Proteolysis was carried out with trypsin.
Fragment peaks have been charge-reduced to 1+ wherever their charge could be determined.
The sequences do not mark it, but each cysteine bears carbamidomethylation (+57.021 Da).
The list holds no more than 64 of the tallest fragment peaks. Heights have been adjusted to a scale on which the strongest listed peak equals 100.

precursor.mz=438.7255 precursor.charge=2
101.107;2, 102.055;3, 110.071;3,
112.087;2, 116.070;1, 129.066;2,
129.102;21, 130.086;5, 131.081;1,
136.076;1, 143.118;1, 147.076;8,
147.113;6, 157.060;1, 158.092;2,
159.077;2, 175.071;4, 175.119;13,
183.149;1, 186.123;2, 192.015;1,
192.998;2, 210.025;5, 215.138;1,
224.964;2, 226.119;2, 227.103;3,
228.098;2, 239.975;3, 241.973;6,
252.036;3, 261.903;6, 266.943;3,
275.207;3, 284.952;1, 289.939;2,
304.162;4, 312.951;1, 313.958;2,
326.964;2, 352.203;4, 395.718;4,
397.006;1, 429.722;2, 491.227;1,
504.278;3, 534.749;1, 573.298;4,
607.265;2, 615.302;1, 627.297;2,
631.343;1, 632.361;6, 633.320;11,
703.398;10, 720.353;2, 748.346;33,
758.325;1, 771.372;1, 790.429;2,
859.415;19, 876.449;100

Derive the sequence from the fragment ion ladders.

The precursor ion at m/z 438.7255 carries charge 2+, so its neutral mass is 875.436 Da.

For the y series, read from the C-terminus and start from water plus a proton (19.018):
y1 175.119: +156.101 = R
y2 304.162: +129.043 = E
y4 504.278: +200.116 = a gap, perhaps L/I + S, or T + V
y5 633.320: +129.042 = E
y6 748.346: +115.026 = D
From the last y ion to the whole peptide (MH+): 128.10 = K

These singly charged ions give only part of the sequence: KDE[gap 200.116]ER.

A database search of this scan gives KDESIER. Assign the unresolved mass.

The gap of 200.116 is SI, calculated 200.116.
Peptide mass: 875.435 Da (calculated).

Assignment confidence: very high
Fragment assignments: 175.119 -> y1; 304.162 -> y2; 504.278 -> y4; 633.320 -> y5; 748.346 -> y6; 158.092 -> y1-NH3; 226.119 -> b2-H2O; 227.103 -> b2-NH3; 101.107 -> a1; 429.722 -> parent-H2O^2+; 102.055 -> imm E; 112.087 -> imm R-NH3